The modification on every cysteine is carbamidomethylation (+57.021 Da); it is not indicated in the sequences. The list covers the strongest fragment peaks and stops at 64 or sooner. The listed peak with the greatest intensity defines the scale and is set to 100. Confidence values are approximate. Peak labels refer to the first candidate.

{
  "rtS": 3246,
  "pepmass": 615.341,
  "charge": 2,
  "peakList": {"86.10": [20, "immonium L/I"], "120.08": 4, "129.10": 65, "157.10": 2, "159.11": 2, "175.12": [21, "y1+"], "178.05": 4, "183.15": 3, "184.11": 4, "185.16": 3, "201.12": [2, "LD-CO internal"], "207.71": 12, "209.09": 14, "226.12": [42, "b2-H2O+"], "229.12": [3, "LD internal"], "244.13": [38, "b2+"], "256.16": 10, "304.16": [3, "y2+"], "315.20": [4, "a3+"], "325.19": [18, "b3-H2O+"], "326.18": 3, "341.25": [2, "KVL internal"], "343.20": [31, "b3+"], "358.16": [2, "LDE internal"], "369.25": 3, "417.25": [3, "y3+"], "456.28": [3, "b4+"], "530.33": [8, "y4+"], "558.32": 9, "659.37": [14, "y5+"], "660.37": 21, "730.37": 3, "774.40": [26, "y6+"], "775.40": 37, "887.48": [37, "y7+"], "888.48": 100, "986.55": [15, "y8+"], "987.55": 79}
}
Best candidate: DKVLDELLER
Est. probability: 0.99
Mods: none
Chemical formula: C53H92N14O19
Matched intensity: 44%
Protein match: Trigger factor (tig, A0A9R0UC52)
Protein positions: 284-293
Organism: Amycolatopsis mediterranei
Stretches of unproven order: D1-K2

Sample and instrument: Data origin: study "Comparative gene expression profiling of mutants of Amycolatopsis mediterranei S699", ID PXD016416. The sample was prepared from Amycolatopsis mediterranei S699. Sample conditions: material: cells. The digestion used trypsin. Spectra from Q Exactive.